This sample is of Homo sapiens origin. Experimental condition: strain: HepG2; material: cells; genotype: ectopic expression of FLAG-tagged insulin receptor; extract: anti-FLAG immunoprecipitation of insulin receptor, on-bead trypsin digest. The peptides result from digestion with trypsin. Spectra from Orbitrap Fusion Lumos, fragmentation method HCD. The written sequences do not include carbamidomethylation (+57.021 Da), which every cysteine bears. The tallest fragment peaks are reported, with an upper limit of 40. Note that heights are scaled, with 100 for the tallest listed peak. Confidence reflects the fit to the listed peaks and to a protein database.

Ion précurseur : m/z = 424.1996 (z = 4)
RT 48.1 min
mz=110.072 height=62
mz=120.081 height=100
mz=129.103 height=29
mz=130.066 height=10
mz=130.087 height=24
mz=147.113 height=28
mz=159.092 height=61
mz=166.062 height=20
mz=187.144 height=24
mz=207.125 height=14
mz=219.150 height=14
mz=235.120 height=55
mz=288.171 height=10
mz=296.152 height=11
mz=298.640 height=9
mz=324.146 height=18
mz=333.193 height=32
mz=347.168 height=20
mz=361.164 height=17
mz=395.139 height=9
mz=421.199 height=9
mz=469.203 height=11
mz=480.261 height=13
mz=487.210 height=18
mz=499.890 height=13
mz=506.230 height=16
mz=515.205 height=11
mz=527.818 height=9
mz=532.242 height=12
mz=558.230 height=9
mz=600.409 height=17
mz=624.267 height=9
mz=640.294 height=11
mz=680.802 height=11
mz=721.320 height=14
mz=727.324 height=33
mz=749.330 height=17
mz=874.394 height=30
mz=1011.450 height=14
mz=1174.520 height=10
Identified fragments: 147.113 is y1 +K, 333.193 is y2 +W, 480.261 is y3 +F, 640.294 is y4 +C, 727.324 is y5 +S, 874.394 is y6 +F, 1011.450 is y7 +H, 506.230 is y7^2+, 1174.520 is y8 +Y, 680.802 is y9^2+ +W, 749.330 is y10^2+ +H, 499.890 is y10^3+, 532.242 is y11^3+ +P, 129.103 is y1-H2O, 130.087 is y1-NH3, 207.125 is internal-PH-CO, 235.120 is internal-PH, 296.152 is internal-HW-CO, 324.146 is internal-HW, 395.139 is internal-FSC, 421.199 is internal-PHW, 487.210 is internal-HWY, 624.267 is internal-HWYH, 721.320 is internal-PHWYH, 110.072 is immonium H, 120.081 is immonium F, 159.092 is immonium W
Top hit: VPHWYHFSCFWK (confidence 99%)
Formula: C85H104N20O16S
Monoisotopic mass: 1692.7660 Da
Matched intensity: 79%
Cleavages seen: 11 of 11
Organism: Homo sapiens
Observed mass: 1692.769 Da
Residues whose order the peaks leave open: none